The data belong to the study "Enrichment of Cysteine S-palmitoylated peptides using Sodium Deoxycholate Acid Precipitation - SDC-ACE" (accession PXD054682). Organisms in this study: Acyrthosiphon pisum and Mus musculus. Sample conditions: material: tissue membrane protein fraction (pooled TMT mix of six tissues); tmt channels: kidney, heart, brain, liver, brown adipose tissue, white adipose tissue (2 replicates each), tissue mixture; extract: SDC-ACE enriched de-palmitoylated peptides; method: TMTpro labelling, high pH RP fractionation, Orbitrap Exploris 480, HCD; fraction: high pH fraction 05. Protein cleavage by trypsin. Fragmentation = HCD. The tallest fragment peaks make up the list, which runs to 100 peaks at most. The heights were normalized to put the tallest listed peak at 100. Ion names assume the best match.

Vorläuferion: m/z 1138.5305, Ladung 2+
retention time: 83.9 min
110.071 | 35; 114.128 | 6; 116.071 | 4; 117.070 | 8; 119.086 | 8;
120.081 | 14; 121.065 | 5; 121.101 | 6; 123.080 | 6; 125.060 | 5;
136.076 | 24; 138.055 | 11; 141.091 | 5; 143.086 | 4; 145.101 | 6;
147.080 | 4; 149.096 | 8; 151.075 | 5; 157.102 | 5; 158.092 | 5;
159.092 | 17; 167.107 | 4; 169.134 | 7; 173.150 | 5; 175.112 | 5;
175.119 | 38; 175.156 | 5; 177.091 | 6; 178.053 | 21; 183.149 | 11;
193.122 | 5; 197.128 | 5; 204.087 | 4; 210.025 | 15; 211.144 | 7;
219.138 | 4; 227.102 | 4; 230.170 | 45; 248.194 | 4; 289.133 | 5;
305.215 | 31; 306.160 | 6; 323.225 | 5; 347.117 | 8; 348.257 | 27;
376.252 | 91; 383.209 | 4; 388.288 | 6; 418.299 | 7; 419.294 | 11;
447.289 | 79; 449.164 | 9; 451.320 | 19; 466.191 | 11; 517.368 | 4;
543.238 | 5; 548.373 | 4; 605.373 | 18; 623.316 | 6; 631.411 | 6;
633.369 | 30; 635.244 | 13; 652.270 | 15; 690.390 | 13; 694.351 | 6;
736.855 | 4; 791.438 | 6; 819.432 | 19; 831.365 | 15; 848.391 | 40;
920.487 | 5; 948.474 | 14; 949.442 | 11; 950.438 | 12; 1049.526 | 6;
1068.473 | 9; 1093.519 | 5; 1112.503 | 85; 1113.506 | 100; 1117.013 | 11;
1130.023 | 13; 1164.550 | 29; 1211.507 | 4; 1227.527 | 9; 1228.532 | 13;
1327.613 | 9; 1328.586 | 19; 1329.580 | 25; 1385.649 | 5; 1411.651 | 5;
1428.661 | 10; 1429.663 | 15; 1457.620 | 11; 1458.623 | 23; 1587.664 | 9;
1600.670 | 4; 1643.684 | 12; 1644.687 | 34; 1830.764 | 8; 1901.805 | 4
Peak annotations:
y8 13C	1113.506
b1	376.252
y8	1112.503
b2	447.289
y6	848.391
y1	175.119
cleaved tag	305.215
b3	633.369
b8	1164.550
a1	348.257
y10 13C	1329.580
immonium Y	136.076
y10	1328.586
b5	819.432
a3	605.373
immonium W	159.092
y6-NH3	831.365
b10 13C	1429.663
y4	652.270
b6	948.474
parent-NH3²⁺	1130.023
y9 13C	1228.532
y4-NH3	635.244
b4	690.390
y13	1643.684
y7 13C	950.438
y11	1457.620
y3	466.191
a2	419.294
y7	949.442
b10	1428.661
b9	1327.613
y3-NH3	449.164
y9	1227.527
int(WC(cam))	347.117
int(PV-CO)	169.134
y2	306.160
a5	791.438
b7	1049.526
y2-NH3	289.133
int(PV)	197.128
int(PVWC(cam))	543.238
y1-NH3	158.092
int(PVW)	383.209
Potential peptides:
  (tmtpro)-AAWGEETDYTPVWC(cam)MR (0.99)
Matched intensity: 66%
Bond coverage: 14 of 15
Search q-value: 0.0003
From protein: Uroporphyrinogen decarboxylase (Urod, P70697)
Location: 22-37
Neutral mass: 2275.046 Da